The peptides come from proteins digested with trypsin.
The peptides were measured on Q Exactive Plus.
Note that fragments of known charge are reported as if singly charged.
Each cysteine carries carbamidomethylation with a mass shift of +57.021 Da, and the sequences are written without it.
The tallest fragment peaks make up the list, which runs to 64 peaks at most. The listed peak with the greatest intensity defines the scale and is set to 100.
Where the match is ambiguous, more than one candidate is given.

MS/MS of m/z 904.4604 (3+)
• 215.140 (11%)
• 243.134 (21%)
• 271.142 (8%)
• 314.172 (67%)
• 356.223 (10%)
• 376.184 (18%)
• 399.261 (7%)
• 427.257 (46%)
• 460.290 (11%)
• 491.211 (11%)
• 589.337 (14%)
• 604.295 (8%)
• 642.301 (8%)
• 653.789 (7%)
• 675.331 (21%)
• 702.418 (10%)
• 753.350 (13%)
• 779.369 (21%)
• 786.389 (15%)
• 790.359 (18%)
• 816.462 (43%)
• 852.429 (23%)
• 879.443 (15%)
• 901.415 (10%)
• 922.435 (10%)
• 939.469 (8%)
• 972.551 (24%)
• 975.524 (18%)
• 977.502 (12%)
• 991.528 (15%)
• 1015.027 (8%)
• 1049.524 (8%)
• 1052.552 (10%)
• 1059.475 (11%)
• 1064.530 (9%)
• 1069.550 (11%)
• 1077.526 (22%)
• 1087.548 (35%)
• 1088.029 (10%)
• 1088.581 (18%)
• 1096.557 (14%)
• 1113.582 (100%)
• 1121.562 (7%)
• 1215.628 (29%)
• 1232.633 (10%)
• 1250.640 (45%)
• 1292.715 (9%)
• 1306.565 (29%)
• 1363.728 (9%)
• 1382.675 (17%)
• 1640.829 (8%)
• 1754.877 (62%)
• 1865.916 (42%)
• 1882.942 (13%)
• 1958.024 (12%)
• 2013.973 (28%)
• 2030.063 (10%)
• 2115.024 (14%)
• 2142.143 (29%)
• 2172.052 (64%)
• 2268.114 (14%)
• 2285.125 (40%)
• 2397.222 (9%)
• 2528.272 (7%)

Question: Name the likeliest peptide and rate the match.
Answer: AIELLGTMQGGYNIHPLIDALDNDK, almost certain, 99%

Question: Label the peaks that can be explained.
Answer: 1113.582 (y10); 314.172 (b3); 2172.052 (y20); 1754.877 (y16); 427.257 (b4); 1250.640 (y11); 1865.916 (y17-NH3); 2285.125 (y21); 2013.973 (y18); 1077.526 (y20-H2O(2+)); 243.134 (internal IE); 675.331 (y6); 790.359 (y7); 376.184 (y3); 2268.114 (y21-NH3); 1096.557 (y10-NH3); 2115.024 (y19); 1882.942 (y17); 491.211 (y4); 215.140 (internal IE-CO); 1232.633 (y11-H2O); 1363.728 (y12); 1640.829 (y14); 604.295 (y5); 399.261 (a4)

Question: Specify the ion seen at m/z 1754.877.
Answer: m/z 1754.877 corresponds to y16, i.e. the last 16 residues (GGYNIHPLIDALDNDK), charge 1+.

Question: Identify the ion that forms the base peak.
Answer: Peak at m/z 1113.582, assigned y10: the last 10 residues (PLIDALDNDK), charge 1+.